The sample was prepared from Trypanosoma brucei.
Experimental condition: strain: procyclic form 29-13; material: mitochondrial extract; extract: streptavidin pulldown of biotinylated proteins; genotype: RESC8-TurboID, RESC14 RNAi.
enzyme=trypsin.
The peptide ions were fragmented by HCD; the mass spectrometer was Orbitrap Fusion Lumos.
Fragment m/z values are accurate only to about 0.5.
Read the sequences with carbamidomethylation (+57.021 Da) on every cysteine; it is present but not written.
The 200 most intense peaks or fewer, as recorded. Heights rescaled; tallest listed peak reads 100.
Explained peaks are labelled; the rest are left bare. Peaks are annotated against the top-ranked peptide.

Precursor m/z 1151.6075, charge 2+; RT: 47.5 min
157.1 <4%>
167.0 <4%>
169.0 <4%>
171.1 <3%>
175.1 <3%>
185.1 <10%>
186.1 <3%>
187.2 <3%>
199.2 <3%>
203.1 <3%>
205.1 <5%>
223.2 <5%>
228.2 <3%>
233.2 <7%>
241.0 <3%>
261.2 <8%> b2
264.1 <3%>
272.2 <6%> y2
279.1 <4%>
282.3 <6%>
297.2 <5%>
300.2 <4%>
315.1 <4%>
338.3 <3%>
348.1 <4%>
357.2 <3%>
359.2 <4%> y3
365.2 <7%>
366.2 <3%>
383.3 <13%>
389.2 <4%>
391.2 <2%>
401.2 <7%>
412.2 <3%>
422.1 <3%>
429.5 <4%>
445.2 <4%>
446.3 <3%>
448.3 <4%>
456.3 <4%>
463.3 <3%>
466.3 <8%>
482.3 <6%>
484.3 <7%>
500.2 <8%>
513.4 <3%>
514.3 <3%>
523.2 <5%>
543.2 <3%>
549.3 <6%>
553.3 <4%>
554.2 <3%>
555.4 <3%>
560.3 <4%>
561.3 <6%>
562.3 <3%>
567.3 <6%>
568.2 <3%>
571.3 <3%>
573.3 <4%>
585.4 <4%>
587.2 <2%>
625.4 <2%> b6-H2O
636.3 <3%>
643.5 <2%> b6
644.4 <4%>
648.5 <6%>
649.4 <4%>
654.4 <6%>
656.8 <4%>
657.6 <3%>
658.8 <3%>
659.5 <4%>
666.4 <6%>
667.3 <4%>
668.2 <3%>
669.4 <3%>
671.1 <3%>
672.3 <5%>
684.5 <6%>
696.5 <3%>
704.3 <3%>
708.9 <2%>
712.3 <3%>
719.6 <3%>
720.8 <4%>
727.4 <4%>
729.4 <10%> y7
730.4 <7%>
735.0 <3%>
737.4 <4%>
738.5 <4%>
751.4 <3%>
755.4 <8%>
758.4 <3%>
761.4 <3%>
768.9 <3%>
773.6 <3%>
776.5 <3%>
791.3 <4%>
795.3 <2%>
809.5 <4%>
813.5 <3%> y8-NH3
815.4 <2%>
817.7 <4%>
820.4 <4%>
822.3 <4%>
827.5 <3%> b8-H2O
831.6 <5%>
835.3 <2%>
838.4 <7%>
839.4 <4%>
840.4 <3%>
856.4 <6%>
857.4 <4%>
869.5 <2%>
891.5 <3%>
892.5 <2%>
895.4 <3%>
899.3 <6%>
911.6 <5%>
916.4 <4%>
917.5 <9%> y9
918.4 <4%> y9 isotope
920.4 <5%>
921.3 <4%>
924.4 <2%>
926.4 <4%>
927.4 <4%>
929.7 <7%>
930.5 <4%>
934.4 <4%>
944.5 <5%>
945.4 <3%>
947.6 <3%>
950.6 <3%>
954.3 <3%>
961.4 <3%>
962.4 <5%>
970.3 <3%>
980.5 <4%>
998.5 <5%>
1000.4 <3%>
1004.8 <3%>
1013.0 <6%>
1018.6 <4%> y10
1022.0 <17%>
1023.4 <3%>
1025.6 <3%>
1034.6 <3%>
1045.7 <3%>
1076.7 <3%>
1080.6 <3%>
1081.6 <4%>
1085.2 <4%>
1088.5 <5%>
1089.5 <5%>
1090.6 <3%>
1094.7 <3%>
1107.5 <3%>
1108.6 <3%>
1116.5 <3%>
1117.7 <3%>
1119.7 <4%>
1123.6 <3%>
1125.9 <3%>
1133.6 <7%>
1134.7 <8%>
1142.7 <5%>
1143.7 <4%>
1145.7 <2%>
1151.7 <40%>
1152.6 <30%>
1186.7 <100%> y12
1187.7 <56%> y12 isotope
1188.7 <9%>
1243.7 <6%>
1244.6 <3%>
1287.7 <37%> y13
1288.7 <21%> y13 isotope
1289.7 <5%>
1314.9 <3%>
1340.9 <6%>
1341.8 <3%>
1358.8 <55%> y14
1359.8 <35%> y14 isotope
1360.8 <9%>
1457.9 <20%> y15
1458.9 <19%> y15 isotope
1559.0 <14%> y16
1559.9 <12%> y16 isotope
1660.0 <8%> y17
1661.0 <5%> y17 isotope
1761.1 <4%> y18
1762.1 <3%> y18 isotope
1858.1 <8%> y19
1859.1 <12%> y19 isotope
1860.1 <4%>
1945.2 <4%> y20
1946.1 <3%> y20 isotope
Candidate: FLPSPTTTVATPATSTPATTSPR
Match probability: 99%
Modifications: none | Calculated monoisotopic mass: 2301.1852 Da | Mass error: +6.6 ppm | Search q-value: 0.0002 | Source protein: Uncharacterized protein (Tb10.61.2430, Q388G8) | Organism: Trypanosoma brucei | Measured neutral mass: 2301.200 Da | Residues whose order the peaks leave open: F1-L2, P12-A13, S15-T16, P17-T20, P22-R23